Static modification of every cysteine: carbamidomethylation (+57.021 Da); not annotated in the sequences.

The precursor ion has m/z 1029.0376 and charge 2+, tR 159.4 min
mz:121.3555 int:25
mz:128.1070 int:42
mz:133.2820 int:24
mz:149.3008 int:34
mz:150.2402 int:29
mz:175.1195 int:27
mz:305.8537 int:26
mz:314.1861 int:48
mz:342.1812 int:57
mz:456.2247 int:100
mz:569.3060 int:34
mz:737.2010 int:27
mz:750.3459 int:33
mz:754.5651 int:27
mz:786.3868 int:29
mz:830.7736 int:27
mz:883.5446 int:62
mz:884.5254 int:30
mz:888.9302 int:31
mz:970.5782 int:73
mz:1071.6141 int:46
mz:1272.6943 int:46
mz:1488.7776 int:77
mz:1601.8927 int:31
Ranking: {"[+42.0106]-IWNLSENSTSGPTQLVLR": 0.35}
Neutral mass: 2056.061 Da
Peak assignments: 456.2247 b3; 1488.7776 y14; 970.5782 y9; 883.5446 y8; 342.1812 b2; 314.1861 a2; 1272.6943 y12; 1071.6141 y10; 128.1070 a1; 569.3060 b4; 175.1195 y1

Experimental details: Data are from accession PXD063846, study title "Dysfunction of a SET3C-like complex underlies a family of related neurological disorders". Source organism: Mus musculus. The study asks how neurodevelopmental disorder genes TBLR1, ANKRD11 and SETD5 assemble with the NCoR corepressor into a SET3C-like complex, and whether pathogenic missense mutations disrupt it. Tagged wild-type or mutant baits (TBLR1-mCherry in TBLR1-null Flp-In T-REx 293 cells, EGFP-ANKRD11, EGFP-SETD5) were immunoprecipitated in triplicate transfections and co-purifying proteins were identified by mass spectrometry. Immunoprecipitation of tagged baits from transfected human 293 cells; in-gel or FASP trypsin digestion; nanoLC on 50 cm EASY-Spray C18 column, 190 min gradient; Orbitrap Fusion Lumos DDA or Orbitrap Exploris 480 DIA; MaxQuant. Sample details: strain: Flp-In T-REx 293; material: cells; genotype: TBLR1 knockout; treatment: bait: wild-type TBLR1-mCherry. Digestion enzyme: trypsin. The technique used to fragment the peptides was HCD.